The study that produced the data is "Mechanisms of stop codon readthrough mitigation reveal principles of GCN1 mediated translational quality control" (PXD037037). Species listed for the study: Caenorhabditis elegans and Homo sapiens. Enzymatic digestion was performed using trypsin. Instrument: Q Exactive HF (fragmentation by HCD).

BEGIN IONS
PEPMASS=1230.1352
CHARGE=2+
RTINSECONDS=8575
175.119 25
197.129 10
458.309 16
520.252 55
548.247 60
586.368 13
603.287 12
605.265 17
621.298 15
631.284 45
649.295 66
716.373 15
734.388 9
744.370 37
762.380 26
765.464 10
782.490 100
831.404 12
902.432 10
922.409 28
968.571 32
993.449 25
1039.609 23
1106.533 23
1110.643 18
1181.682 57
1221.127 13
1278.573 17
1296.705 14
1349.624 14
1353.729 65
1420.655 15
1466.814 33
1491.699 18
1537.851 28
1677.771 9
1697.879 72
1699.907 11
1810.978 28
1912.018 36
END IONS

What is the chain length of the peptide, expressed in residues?
Residues: 23.

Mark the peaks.
175.119 -> y1+; 458.309 -> y4+; 586.368 -> y5+; 782.490 -> y7+; 968.571 -> y8+; 1039.609 -> y9+; 1110.643 -> y10+; 1181.682 -> y11+; 1296.705 -> y12+; 1353.729 -> y13+; 1466.814 -> y14+; 1537.851 -> y15+; 1697.879 -> y16+; 1810.978 -> y17+; 1912.018 -> y18+; 548.247 -> b5+; 649.295 -> b6+; 762.380 -> b7+; 922.409 -> b8+; 993.449 -> b9+; 1106.533 -> b10+; 1278.573 -> b12+; 1349.624 -> b13+; 1420.655 -> b14+; 1491.699 -> b15+; 1677.771 -> b16+; 765.464 -> y7-NH3+; 631.284 -> b6-H2O+; 744.370 -> b7-H2O+; 197.129 -> a2+; 520.252 -> a5+; 621.298 -> a6+; 734.388 -> a7+; 1221.127 -> precursor-H2O++

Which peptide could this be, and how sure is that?
(-17.03)-QIEGHTIC(+57.02)ALGDAAAWPVQGLIR (prob. 0.99)

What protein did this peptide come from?
NADH dehydrogenase [ubiquinone] flavoprotein 1, mitochondrial (nuo-1, Q17880, Caenorhabditis elegans), residues 429 to 451.